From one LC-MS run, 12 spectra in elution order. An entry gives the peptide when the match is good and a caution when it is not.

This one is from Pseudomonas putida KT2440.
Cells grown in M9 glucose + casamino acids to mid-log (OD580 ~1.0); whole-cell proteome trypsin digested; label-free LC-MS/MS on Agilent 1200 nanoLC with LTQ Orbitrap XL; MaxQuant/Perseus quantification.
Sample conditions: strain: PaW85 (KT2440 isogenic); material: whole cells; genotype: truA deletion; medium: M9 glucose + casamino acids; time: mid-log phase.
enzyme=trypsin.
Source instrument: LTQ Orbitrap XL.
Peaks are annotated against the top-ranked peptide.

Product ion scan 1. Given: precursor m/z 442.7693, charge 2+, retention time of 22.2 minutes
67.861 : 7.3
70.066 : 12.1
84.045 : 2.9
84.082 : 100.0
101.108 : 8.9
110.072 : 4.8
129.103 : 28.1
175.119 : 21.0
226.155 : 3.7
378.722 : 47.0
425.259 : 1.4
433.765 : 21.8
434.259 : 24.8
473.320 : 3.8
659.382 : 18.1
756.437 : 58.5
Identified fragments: {"175.12": "y1+", "473.32": "y4+", "659.38": "y6+", "756.44": "y7+", "378.72": "y7++", "226.16": "b2+", "101.11": "a1+", "433.77": "precursor-H2O++", "434.26": "precursor-NH3++", "70.07": "imm. P", "84.05": "imm. E-H2O", "84.08": "imm. K-NH3"}
Best hit: KPGEAVKR (0.85)
Monoisotopic mass: 883.5240 Da; Precursor error: +0.1 ppm; Explained intensity: 89%; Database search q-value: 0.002; Residues whose order the peaks leave open: G3-E4, A5-K7

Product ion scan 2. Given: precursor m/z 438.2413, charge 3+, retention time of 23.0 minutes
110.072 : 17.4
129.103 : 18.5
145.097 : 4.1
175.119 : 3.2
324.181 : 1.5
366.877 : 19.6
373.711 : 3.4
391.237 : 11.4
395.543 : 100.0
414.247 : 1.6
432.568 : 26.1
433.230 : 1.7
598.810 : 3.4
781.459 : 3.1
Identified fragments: no assignments
Best hit: no confident match

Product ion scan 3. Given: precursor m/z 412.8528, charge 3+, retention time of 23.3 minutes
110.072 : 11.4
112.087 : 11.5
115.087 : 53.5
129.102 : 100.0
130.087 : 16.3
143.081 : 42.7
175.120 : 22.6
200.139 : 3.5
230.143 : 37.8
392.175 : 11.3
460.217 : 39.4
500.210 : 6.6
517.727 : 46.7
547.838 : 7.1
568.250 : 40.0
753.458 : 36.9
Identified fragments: {"175.12": "y1+", "230.14": "y4++", "460.22": "y8++", "517.73": "y9++", "568.25": "y10++", "112.09": "imm. R-NH3"}
Best hit: TTDEESDGARR (0.95)
Monoisotopic mass: 1235.5378 Da; Precursor error: -1.0 ppm; Explained intensity: 41%; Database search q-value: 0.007; Residues whose order the peaks leave open: E4-D7, G8-R10

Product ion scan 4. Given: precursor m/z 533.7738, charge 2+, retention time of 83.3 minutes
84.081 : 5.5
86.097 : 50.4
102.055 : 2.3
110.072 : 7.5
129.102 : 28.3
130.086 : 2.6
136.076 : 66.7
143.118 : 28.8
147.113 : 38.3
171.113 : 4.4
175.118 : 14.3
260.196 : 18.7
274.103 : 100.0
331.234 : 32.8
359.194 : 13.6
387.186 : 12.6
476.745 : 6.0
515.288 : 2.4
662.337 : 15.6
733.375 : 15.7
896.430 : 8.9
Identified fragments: {"147.11": "y1+", "331.23": "y3+", "662.34": "y6+", "733.38": "y7+", "896.43": "y8+", "171.11": "b2+", "129.10": "y1-H2O+", "130.09": "y1-NH3+", "515.29": "y5-H2O+", "143.12": "a2+", "387.19": "internal-DSIA", "84.08": "imm. K-NH3", "86.10": "imm. L/I", "102.06": "imm. E", "136.08": "imm. Y"}
Best hit: GLYAEDSIAK (0.95)
Monoisotopic mass: 1065.5342 Da; Precursor error: -1.1 ppm; Explained intensity: 66%; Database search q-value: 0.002; Residues whose order the peaks leave open: G1-L2, E5-S7, I8-A9

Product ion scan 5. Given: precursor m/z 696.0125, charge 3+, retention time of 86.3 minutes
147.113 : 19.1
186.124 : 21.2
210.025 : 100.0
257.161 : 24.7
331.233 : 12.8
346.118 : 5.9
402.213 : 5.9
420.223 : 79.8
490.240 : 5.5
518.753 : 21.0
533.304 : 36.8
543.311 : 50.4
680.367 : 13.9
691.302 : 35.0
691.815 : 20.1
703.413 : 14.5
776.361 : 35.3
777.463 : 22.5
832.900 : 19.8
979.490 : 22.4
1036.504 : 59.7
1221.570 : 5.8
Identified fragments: no assignments
Best hit: none found
Part of the spectrum fits: AGKYIGIC[Carbamidomethyl]GQGPSDHPDLAK, charge 3, m/z 695.34; its peaks: y1+ 147.11, b3+ 257.16, y3+ 331.23, b4+ 420.22, y5+ 543.31, b7+ 703.41, y9+ 979.49, y10+ 1036.50

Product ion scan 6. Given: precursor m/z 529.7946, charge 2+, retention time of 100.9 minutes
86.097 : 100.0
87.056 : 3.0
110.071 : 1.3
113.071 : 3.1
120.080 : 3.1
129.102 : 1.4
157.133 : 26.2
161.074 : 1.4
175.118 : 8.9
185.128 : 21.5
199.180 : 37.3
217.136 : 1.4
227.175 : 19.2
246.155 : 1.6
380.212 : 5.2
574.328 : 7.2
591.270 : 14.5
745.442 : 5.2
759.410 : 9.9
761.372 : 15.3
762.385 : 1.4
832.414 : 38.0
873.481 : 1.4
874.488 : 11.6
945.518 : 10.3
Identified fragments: {"175.12": "y1+", "591.27": "y5+", "761.37": "y7+", "832.41": "y8+", "227.18": "b2+", "199.18": "a2+", "157.13": "internal-LA-CO", "185.13": "internal-LA", "86.10": "imm. L/I"}
Best hit: LLAGLGETER (0.90)
Monoisotopic mass: 1057.5768 Da; Precursor error: -2.0 ppm; Explained intensity: 80%; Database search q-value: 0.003; Residues whose order the peaks leave open: G4-L5, G6-E9

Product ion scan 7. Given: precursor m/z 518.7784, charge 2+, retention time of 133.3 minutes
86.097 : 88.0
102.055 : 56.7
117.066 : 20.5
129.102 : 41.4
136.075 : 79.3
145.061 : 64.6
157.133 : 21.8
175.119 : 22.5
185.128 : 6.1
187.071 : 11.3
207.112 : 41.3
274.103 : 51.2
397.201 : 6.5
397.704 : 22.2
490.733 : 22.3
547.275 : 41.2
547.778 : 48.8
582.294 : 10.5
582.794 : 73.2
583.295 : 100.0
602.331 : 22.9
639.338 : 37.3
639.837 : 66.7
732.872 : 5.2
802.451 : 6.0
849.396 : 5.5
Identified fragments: no assignments
Best hit: not identified

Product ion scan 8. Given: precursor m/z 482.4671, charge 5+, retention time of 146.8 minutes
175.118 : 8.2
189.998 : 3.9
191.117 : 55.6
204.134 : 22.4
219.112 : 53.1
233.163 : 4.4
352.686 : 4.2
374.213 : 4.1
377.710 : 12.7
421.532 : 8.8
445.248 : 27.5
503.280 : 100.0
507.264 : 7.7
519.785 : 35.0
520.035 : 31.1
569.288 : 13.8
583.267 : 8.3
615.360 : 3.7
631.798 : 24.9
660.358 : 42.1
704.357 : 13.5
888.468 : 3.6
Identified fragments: no assignments
Best hit: unassigned

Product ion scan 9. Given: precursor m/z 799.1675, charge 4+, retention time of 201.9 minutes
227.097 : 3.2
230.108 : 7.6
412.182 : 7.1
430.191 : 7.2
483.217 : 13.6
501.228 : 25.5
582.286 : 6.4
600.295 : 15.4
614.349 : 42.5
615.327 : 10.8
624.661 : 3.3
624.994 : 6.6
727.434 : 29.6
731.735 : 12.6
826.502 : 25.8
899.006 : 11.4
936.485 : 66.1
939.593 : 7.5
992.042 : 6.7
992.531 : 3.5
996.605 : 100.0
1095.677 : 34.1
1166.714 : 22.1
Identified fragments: no assignments
Best hit: unidentified
Part of the spectrum fits: TGAAEAVGLVLPELAGK, charge 2, m/z 798.45; its peaks: b5+ 430.19, b6+ 501.23, b7+ 600.30, y6+ 614.35, y7+ 727.43, y8+ 826.50, y9+ 939.59, y10+ 996.61, y11+ 1095.68, y12+ 1166.71

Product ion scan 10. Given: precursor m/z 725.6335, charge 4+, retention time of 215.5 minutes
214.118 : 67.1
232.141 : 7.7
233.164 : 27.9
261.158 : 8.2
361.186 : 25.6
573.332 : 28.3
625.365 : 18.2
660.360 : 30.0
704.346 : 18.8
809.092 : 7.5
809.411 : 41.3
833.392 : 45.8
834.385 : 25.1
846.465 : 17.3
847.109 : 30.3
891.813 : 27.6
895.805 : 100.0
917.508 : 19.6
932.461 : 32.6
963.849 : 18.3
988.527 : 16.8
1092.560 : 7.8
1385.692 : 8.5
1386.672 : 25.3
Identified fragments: no assignments
Best hit: unassigned

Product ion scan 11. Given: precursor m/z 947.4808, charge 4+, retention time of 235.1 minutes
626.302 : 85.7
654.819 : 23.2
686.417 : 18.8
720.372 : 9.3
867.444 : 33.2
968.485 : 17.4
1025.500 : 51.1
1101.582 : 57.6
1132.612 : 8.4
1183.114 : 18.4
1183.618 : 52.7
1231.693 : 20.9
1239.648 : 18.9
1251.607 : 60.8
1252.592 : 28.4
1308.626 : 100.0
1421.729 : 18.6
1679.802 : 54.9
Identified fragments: {"720.37": "y7+", "867.44": "y8+", "968.49": "y9+", "1025.50": "y10+", "1251.61": "y12+", "626.30": "y12++", "1308.63": "b11+", "654.82": "b11++", "1421.73": "b12+", "1679.80": "b14+", "1101.58": "b19++", "1183.11": "b20++", "1239.65": "b21++", "686.42": "internal-PLKIAY", "1183.62": "b20++ M+1"}
Best hit: LFREIMSSC[Carbamidomethyl]LALEEPLKIAYLGPEGTFTQAAAMK with an M+1 precursor (0.45); or LFREIM[Oxidation]SSC[Carbamidomethyl]LALEQPLKVAYLGPEGTFTQAAAMK (0.45)

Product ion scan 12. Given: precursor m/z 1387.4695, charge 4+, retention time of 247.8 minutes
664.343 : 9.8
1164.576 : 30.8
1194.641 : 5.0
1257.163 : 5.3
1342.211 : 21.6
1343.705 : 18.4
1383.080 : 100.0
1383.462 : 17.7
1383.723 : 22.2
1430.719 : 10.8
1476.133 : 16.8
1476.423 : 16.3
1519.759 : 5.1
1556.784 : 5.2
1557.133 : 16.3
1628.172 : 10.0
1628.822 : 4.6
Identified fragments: no assignments
Best hit: unassigned